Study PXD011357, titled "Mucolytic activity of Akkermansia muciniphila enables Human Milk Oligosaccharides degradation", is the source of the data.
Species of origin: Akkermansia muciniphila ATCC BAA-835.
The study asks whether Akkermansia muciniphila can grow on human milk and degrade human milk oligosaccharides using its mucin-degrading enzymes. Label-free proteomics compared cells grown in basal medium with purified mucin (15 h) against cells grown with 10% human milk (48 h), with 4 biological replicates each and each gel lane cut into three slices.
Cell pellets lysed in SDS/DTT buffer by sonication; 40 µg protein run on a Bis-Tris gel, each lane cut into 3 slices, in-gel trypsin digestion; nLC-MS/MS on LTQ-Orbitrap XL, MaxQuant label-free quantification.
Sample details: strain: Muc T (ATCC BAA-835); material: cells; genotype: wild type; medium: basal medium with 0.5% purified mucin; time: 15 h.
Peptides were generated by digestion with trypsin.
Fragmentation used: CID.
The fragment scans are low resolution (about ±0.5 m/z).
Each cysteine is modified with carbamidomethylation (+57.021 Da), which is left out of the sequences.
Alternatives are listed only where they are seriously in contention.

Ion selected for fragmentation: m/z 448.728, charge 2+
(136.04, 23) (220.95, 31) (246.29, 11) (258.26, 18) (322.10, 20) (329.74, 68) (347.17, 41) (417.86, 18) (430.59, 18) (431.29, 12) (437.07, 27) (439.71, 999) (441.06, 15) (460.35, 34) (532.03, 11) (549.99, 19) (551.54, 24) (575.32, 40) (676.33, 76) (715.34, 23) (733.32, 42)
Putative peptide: YGTDLTAR
Reliability: firm
Mods: none
Calculated monoisotopic mass: 895.4399 Da
Matched intensity: 89%
Backbone bonds with an ion: 5 of 7
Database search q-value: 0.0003
Protein: Chaperone protein ClpB (clpB, B2UQD4)
Residues: 163-170
Peaks accounted for: precursor-H2O++ 439.71; y6 676.33; y6-H2O++ 329.74; y7 733.32; y3 347.17; y5 575.32; y4 460.35; b2 220.95; b4 437.07; y7-H2O 715.34; b3 322.10